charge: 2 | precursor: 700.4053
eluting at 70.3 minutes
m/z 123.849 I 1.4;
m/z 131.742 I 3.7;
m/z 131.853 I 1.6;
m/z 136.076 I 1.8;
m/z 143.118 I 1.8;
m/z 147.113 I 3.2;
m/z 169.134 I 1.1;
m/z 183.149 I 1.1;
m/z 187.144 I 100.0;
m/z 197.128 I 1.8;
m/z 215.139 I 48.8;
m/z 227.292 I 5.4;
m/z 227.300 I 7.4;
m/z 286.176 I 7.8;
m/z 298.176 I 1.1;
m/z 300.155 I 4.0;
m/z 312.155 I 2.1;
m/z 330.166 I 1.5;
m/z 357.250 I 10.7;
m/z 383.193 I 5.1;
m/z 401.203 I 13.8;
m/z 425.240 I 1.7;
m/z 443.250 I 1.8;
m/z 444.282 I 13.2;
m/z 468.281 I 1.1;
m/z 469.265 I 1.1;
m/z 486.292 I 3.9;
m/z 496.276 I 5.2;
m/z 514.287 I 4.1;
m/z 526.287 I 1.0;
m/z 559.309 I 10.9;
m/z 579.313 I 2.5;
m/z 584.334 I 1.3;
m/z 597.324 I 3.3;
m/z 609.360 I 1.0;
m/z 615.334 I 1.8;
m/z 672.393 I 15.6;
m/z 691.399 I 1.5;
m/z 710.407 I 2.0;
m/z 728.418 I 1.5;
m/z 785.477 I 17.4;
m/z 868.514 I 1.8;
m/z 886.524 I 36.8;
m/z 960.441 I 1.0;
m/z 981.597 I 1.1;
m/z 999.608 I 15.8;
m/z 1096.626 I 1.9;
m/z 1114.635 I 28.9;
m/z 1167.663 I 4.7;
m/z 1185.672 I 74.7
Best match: TLADLTLLDSPIK 99%
PTMs: none
Molecular formula: C63H110N14O21
Monoisotopic mass: 1398.7970 Da
Mass error: -0.7 ppm
Cleavages seen: 10 of 12
Protein match: Apolipoprotein B-100 (APOB, P04114)
Taxon: Homo sapiens
Peak labels:
ion	m/z
y1	147.113
a2	187.144
b2-H2O	197.128
b2	215.139
b3	286.176
SPI internal	298.176
LAD internal	300.155
DLT-H2O internal	312.155
DLT internal	330.166
y3	357.250
b4-H2O	383.193
b4	401.203
DLTL internal	443.250
y4	444.282
a5	486.292
b5-H2O	496.276
b5	514.287
y5	559.309
y11-H2O++	584.334
b6-H2O	597.324
b6	615.334
y6	672.393
parent-H2O++	691.399
b7-H2O	710.407
b7	728.418
y7	785.477
y8-H2O	868.514
y8	886.524
y9-H2O	981.597
y9	999.608
y10-H2O	1096.626
y10	1114.635
y11-H2O	1167.663
y11	1185.672

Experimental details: Sample species: Homo sapiens. Proteins were subjected to digestion with trypsin. Fragmentation: HCD; instrument: Orbitrap Exploris 480.